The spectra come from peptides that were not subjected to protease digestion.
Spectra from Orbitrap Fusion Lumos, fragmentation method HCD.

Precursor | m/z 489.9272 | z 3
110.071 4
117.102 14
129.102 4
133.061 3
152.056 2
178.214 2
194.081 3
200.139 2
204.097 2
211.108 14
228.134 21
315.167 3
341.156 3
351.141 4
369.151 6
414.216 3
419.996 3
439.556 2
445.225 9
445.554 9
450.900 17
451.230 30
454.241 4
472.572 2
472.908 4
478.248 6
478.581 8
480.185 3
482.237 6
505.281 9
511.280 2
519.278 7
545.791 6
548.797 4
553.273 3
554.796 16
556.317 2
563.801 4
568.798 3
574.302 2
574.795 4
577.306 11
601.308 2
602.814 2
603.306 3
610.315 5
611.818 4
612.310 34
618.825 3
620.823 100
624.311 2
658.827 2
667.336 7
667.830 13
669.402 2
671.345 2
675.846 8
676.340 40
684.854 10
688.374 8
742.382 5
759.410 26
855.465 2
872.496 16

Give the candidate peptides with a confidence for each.
* VQSGSHLAAREKAN (firm, 99%)

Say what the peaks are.
| m/z | ion |
|---|---|
| 110.071 | imm(H) |
| 133.061 | y1 |
| 200.139 | a2 |
| 204.097 | y2 |
| 211.108 | b2-NH3 |
| 228.134 | b2 |
| 315.167 | b3 |
| 369.151 | internal SGSH |
| 414.216 | y12^3 |
| 505.281 | y9^2 |
| 548.797 | y10^2 |
| 568.798 | b11^2 |
| 577.306 | y11^2 |
| 611.818 | y12-H2O^2 |
| 612.310 | y12-NH3^2 |
| 620.823 | y12^2 |
| 671.345 | y6-NH3 |
| 675.846 | y13-H2O^2 |
| 676.340 | y13-NH3^2 |
| 684.854 | y13^2 |
| 688.374 | y6 |
| 742.382 | y7-NH3 |
| 759.410 | y7 |
| 855.465 | y8-NH3 |
| 872.496 | y8 |